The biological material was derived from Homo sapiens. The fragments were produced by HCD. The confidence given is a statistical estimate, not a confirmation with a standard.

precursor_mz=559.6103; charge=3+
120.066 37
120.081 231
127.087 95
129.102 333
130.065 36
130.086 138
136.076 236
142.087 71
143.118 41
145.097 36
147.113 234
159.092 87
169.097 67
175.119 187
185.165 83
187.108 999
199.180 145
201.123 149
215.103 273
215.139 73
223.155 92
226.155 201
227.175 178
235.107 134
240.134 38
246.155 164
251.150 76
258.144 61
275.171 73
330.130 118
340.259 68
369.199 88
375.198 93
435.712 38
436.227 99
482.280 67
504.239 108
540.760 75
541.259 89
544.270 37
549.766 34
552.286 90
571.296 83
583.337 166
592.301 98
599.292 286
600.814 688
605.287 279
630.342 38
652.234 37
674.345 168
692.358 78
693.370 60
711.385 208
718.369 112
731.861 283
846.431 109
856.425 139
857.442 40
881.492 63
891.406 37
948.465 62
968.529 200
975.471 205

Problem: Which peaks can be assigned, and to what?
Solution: {"a2": 187.108, "y10++": 600.814, "y12++": 731.861, "y5": 605.287, "b2": 215.103, "imm. F": 120.081, "y8": 975.471, "internal PK": 226.155, "y1": 175.119, "y11++": 674.345, "y2": 246.155, "b3": 330.130, "y6": 718.369, "y7": 846.431, "y4": 504.239, "y10-NH3++": 592.301, "y3": 375.198, "y9++": 552.286, "internal LT": 215.139, "internal KE": 258.144, "internal KE-H2O": 240.134}

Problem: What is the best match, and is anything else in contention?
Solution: DVDFPKEQLTEEAR
Certainty: 0.99
Competing matches: none in contention

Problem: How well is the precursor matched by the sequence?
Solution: Calculated m/z: 559.6091; error: +2.2 ppm.

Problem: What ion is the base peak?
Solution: At m/z 187.108 the ion is a2, which denotes the first 2 residues (DV), charge 1+, minus CO.